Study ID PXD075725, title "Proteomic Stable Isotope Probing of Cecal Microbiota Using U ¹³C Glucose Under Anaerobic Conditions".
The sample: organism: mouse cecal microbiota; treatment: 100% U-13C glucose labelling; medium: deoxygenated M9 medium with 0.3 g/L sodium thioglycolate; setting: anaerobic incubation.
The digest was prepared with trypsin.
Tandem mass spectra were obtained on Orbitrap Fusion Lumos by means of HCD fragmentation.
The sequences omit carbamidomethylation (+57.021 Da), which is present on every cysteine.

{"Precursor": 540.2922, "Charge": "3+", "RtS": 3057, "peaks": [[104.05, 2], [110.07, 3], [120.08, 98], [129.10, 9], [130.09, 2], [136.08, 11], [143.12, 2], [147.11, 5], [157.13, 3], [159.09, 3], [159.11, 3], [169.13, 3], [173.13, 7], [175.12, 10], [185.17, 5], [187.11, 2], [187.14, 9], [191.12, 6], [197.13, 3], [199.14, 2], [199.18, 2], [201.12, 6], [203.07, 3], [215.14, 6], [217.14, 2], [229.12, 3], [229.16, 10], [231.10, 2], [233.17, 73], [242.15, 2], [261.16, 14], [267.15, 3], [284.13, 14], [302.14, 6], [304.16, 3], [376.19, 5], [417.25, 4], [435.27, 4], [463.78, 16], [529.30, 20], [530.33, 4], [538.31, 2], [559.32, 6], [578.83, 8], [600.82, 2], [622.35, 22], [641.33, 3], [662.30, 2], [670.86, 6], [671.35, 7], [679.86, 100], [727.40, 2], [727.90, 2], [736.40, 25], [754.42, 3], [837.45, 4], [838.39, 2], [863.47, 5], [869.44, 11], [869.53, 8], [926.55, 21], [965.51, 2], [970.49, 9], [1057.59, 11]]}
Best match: FLDSVMGPNKLIER
Confidence: firm
Elemental formula: C72H119N19O21S
Calculated monoisotopic mass: 1617.8549 Da
Error: -0.1 ppm
Measured neutral mass: 1617.855 Da
Annotation: 104.05 (immonium M); 120.08 (immonium F); 159.11 (internal SV-CO); 175.12 (y1); 187.11 (internal SV); 201.12 (internal LD-CO); 203.07 (internal DS); 229.12 (internal LD); 233.17 (a2); 261.16 (b2); 284.13 (internal DSV-H2O); 302.14 (internal DSV); 304.16 (y2); 376.19 (b3); 417.25 (y3); 435.27 (y7(2+)); 463.78 (y8(2+)); 529.30 (y9(2+)); 530.33 (y4); 578.83 (y10(2+)); 622.35 (y11(2+)); 670.86 (y12-H2O(2+)); 671.35 (y12-NH3(2+)); 679.86 (y12(2+)); 727.40 (y13-H2O(2+)); 727.90 (y13-NH3(2+)); 736.40 (y13(2+)); 869.53 (y7); 926.55 (y8); 1057.59 (y9)